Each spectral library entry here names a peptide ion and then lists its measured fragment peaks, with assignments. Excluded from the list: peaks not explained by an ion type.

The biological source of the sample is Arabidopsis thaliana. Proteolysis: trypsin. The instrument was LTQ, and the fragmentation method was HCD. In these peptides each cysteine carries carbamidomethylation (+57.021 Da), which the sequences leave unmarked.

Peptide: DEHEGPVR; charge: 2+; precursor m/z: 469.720
102.06 7 E immonium
110.07 69 H immonium
158.09 9 y1-17
159.08 13 internal EG-28
175.12 51 y1
187.07 8 internal EG
217.08 19 a2
239.11 6 internal EH-28
249.10 14 internal EH-18
267.11 23 internal EH
347.68 100 y6^2
364.12 12 b3-18
371.24 8 y3
382.14 27 b3
403.20 16 y7-18^2
412.20 9 y7^2
428.26 75 y4
461.21 6 precursor-17^2
511.18 10 b4
539.30 6 y5-18
557.30 62 y5
694.36 17 y6
Est. probability: 0.99

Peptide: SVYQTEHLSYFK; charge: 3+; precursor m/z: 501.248
101.07 11 Q immonium
102.06 10 E immonium
110.07 22 H immonium
120.08 33 F immonium
129.10 33 y1-18
130.09 21 y1-17
136.08 73 Y immonium
147.11 40 y1
159.11 100 a2
187.11 17 b2
294.18 9 y2
544.28 7 y4
567.78 6 y9-18^2
568.28 11 y9-17^2
658.32 11 y10^2
794.41 7 y6
1024.50 9 y8
Est. probability: 0.99

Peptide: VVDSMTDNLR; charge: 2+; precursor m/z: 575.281
104.05 14 M immonium
158.09 9 y1-17
171.15 100 a2
175.12 44 y1
199.14 37 b2
314.17 9 b3
402.24 13 y3
618.32 21 y5
749.36 12 y6
836.39 25 y7
951.42 68 y8
Est. probability: 0.99